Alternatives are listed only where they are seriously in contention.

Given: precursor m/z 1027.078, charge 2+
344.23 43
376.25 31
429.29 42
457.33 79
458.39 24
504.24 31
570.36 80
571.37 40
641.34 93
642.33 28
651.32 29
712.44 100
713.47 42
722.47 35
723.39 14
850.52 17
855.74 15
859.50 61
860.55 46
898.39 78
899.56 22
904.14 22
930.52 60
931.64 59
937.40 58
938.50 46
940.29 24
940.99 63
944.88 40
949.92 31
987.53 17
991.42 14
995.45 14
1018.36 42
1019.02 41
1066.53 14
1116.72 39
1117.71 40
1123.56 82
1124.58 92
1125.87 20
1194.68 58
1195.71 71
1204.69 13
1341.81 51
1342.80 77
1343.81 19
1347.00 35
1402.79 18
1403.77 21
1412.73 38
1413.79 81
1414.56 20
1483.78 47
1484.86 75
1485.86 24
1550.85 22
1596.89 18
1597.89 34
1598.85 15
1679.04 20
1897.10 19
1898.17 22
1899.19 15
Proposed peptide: [TMT6plex]-NLLAAFAGESQAFQK[TMT6plex]
How sure: 99%
PTMs: a TMT 6/10/11-plex tag on the N-terminus and a TMT 6/10/11-plex tag on K15
Chemical formula: C88[13C]8H151N21[15N]2O26
Monoisotopic mass: 2052.1410 Da
Intensity explained: 54%
Protein match: Rubrerythrin family protein (PAPYR_10151, A0ABQ8U6J6)
Taxon: Paratrimastix pyriformis
Residues the ladder does not order: none
Assigned peaks:
344.23 43 b(1)
376.25 31 y(1)
429.29 42 a(2)
457.33 79 b(2)
458.39 24 b(2) isotope
504.24 31 y(2)
570.36 80 b(3)
571.37 40 b(3) isotope
641.34 93 b(4)
642.33 28 b(4) isotope
651.32 29 y(3)
712.44 100 b(5)
713.47 42 b(5) isotope
722.47 35 y(4)
723.39 14 y(4) isotope
850.52 17 y(5)
855.74 15 y(14)++
859.50 61 b(6)
860.55 46 none
898.39 78 none
899.56 22 none
904.14 22 none
930.52 60 b(7)
931.64 59 none
937.40 58 y(6)
938.50 46 none
940.29 24 none
940.99 63 none
944.88 40 none
949.92 31 none
987.53 17 b(8)
991.42 14 none
995.45 14 none
1018.36 42 prec-H2O++
1019.02 41 prec-NH3++
1066.53 14 y(7)
1116.72 39 b(9)
1117.71 40 none
1123.56 82 y(8)
1124.58 92 none
1125.87 20 none
1194.68 58 y(9)
1195.71 71 none
1204.69 13 none
1341.81 51 y(10)
1342.80 77 none
1343.81 19 none
1347.00 35 none
1402.79 18 b(12)
1403.77 21 none
1412.73 38 y(11)
1413.79 81 none
1414.56 20 none
1483.78 47 y(12)
1484.86 75 none
1485.86 24 none
1550.85 22 none
1596.89 18 y(13)
1597.89 34 none
1598.85 15 none
1679.04 20 none
1897.10 19 none
1898.17 22 none
1899.19 15 none

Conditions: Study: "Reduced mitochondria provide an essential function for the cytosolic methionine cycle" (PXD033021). Sample origin: Paratrimastix pyriformis. The sample: material: cells; tmt channels: differential centrifugation subcellular fractions (LOPIT). Proteins were cut into peptides with trypsin. Spectra were recorded on Orbitrap Fusion using CID fragmentation. The fragment scans are low resolution (about ±0.5 m/z).